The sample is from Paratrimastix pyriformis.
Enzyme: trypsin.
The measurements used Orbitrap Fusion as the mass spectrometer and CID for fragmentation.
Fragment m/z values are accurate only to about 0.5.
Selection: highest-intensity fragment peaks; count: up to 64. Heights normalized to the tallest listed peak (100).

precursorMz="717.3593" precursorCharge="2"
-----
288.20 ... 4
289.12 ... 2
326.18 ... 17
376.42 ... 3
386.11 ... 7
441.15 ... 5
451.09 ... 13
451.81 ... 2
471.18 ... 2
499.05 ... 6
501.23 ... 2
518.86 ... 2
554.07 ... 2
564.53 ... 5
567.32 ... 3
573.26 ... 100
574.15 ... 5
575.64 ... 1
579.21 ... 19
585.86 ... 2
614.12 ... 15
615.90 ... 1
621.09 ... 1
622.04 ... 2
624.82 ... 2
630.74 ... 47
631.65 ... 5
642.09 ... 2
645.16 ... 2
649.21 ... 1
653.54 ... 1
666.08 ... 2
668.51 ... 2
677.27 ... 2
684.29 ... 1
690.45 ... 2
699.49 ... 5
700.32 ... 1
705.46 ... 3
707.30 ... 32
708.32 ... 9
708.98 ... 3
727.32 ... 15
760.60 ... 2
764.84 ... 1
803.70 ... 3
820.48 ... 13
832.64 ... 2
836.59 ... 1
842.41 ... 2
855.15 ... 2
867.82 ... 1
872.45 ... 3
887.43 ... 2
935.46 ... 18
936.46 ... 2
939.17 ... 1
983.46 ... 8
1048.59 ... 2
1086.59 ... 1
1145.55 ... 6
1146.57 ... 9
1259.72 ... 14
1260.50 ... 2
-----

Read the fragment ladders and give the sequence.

Precursor: m/z 717.3593; charge: 2+; neutral mass: 1432.704 Da.

y ladder as read from the C-terminus, with water plus a proton (19.018) as the base:
y2 288.20: +269.18 = a gap, perhaps L/I + R
y3 451.09: +162.89 = Y
y4 579.21: +128.12 = Q
y5 707.30: +128.09 = Q
y6 820.48: +113.18 = L/I
y7 935.46: +114.98 = D
y9 1145.55: +210.09 = a gap, perhaps L/I + P
What is left from the last y ion to MH+: 288.16 = a gap, perhaps C(+57.02) + Q

b ions in order from the N-terminus, measured from a proton (1.007):
b(n) 386.11: +385.10 = an unresolved gap
b(n) 499.05: +112.94 = L/I
b(n) 614.12: +115.07 = D
b(n) 727.32: +113.20 = L/I
b(n) 983.46: +256.14 = a mass that would fit Q + Q
b(n) 1146.57: +163.11 = Y
b(n) 1259.72: +113.15 = L/I
MH+ - H2O - last b ion: 155.98 = R

Between the cleavages of b 386.11 and y 1145.55, by the precursor mass: 96.94 = P

These singly charged ions give only part of the sequence: [288.16 Da]PLDLQQYLR. I and L are not distinguished.

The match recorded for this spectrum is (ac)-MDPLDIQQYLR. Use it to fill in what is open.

288.16: (ac)-MD, 288.078 by calculation
The whole peptide comes to 1432.702 Da, against 1432.704 measured.

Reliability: high
Peak assignments: 288.20 -> y2 | 386.11 -> b3 | 451.09 -> y3 | 471.18 -> a4 | 499.05 -> b4 | 573.26 -> y9++ | 579.21 -> y4 | 614.12 -> b5 | 630.74 -> y10++ | 690.45 -> y5-NH3 | 707.30 -> y5 | 727.32 -> b6 | 820.48 -> y6 | 935.46 -> y7 | 936.46 -> y7 iso1 | 983.46 -> b8 | 1145.55 -> y9 | 1146.57 -> b9 | 1259.72 -> b10